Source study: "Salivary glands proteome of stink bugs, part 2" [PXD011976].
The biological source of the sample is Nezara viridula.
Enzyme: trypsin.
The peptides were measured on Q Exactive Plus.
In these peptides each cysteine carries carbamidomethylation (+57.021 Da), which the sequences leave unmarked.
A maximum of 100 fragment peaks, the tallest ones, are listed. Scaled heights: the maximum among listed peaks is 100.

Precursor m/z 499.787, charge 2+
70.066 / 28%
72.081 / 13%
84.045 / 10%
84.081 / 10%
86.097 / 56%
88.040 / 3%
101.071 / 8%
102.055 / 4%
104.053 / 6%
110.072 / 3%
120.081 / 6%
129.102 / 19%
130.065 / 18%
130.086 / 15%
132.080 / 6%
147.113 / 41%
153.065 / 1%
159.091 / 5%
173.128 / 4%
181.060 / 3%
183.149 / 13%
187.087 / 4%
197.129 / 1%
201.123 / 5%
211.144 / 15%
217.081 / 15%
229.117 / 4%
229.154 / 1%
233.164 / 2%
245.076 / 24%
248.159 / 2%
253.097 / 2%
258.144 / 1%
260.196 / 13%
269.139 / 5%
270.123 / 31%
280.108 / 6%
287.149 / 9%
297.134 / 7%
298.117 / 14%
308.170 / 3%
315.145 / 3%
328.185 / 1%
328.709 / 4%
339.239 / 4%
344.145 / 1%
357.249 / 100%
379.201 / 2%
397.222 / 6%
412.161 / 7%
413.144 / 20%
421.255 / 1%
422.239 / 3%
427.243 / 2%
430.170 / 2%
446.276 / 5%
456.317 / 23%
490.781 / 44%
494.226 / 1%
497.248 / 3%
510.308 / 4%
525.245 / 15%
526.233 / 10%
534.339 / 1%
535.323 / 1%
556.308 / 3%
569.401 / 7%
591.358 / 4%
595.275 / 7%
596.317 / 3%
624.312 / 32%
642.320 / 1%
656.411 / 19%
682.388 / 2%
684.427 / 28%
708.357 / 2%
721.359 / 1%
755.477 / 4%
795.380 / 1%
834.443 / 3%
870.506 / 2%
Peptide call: QWDLVPLK [almost certain, 99%]
Bonds covered: 7 of 7
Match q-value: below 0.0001
From protein: Multifunctional fusion protein (NEZAVI_LOCUS13741, A0A9P0HP40)
Residues: 118-125
Observed mass: 997.559 Da
Order not fixed by the main ion series: none
Fragment matches: 70.066 -> P immonium, 72.081 -> V immonium, 84.045 -> Q-NH3 immonium, 84.081 -> K-NH3 immonium, 86.097 -> L/I immonium, 88.040 -> D immonium, 101.071 -> a1, 129.102 -> y1-H2O, 130.086 -> y1-NH3, 147.113 -> y1, 159.091 -> W immonium, 183.149 -> PL-CO internal, 197.129 -> VP internal, 201.123 -> DL-CO internal, 211.144 -> PL internal, 229.117 -> DL internal, 260.196 -> y2, 287.149 -> a2, 297.134 -> b2-H2O, 298.117 -> b2-NH3, 315.145 -> b2, 328.185 -> DLV internal, 339.239 -> y3-H2O, 357.249 -> y3, 412.161 -> b3-H2O, 413.144 -> b3-NH3, 427.243 -> y7-NH3^2, 430.170 -> b3, 456.317 -> y4, 490.781 -> precursor-H2O^2, 525.245 -> b4-H2O, 526.233 -> b4-NH3, 569.401 -> y5, 624.312 -> b5-H2O, 642.320 -> b5, 684.427 -> y6, 721.359 -> b6-H2O, 834.443 -> b7-H2O, 870.506 -> y7
Likely interfering peptide: AKADVAMEFIFQK (3+, m/z 499.93): 422.239 -> y3, 535.323 -> y4, 556.308 -> b6, 682.388 -> y5